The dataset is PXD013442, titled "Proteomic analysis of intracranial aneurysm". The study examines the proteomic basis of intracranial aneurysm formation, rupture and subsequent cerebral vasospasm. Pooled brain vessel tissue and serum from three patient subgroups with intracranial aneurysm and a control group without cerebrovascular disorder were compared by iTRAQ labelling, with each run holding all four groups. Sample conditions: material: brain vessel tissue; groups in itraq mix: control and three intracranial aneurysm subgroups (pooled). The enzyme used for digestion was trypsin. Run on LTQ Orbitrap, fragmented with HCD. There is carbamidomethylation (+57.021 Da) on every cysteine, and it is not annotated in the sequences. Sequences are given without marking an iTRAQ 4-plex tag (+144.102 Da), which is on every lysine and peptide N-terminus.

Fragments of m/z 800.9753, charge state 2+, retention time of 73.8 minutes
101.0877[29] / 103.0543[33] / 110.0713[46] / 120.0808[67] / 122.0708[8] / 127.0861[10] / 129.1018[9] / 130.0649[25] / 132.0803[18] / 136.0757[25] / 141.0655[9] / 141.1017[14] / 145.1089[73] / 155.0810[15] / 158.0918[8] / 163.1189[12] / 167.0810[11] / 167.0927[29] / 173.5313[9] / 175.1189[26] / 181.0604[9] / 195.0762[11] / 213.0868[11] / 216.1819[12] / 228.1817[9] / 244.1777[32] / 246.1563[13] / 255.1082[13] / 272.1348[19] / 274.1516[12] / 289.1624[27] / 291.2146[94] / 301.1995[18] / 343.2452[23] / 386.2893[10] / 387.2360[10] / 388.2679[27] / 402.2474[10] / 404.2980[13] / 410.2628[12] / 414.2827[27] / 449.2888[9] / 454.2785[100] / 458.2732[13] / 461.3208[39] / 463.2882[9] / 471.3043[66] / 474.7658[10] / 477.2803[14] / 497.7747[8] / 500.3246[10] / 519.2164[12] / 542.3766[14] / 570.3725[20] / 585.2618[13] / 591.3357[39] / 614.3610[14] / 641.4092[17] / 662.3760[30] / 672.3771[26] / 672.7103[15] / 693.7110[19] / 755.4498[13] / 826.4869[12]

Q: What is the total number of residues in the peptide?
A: 13 residues in total.

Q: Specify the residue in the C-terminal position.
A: Tyrosine (Y)

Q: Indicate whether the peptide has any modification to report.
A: Modifications to report: none.

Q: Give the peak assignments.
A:
y2 +KY 454.2785
y3 +H 591.3357
y4 +A 662.3760
b1 +V 244.1777
b2 +V 343.2452
b3 +A 414.2827
b4 +G 471.3043
b5 +V 570.3725
b6 +A 641.4092
b7 +N 755.4498
b8 +A 826.4869
a1 216.1819
a3 386.2893
a5 542.3766
imm. H 110.0713
imm. Y 136.0757
intact tag 145.1089

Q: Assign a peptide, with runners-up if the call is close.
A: VVAGVANALAHKY (99%)

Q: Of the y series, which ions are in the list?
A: y2, y3 and y4.

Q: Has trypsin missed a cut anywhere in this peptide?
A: 1, namely after K12.

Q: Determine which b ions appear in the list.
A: b1, b2, b3, b4, b5, b6, b7 and b8.

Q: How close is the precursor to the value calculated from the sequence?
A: Referenced to the computed m/z of 800.9743, the error is +1.2 ppm.